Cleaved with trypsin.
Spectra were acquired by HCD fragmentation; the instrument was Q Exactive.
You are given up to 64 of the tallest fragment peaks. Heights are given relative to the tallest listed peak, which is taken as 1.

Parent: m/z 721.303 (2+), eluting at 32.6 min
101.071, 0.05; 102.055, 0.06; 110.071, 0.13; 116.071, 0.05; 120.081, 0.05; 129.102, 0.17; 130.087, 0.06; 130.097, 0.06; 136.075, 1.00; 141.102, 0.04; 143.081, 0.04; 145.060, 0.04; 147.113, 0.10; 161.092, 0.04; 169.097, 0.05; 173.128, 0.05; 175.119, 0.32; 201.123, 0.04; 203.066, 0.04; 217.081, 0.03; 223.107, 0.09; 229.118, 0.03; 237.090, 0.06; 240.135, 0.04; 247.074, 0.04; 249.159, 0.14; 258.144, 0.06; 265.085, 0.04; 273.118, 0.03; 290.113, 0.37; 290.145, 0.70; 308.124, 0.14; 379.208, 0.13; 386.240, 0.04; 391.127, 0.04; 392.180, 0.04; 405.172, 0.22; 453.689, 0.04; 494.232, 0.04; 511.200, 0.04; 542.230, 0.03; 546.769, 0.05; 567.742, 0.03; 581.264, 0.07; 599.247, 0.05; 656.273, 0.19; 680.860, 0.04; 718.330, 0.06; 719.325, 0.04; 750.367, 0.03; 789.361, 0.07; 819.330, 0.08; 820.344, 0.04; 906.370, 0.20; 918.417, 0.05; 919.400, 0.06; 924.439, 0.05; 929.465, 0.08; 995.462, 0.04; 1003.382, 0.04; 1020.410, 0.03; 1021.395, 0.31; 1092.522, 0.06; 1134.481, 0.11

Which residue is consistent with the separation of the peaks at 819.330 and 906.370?
Observed difference: 87.040. Matching residue: serine (S). Residue mass: 87.032.

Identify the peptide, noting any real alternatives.
GSYIDSYGGHN[Deamidated]DR
Estimated probability: 99%

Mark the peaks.
Imm-H 110.071
Imm-Y 136.075
b(2)+ 145.060
y(1)+ 175.119
int. ID-CO 201.123
int. DS 203.066
int. ID 229.118
y(2)-NH3+ 273.118
b(3)-H2O+ 290.113
y(2)+ 290.145
b(3)+ 308.124
int. YID 392.180
y(3)+ 405.172
y(8)++ 453.689
y(9)++ 511.200
y(4)+ 542.230
y(10)++ 567.742
y(5)+ 599.247
y(6)+ 656.273
y(7)+ 819.330
y(8)+ 906.370
y(9)-H2O+ 1003.382
y(9)+ 1021.395
y(10)+ 1134.481

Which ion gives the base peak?
The peak at m/z 136.075 comes from Imm-Y, that is, the immonium ion of tyrosine.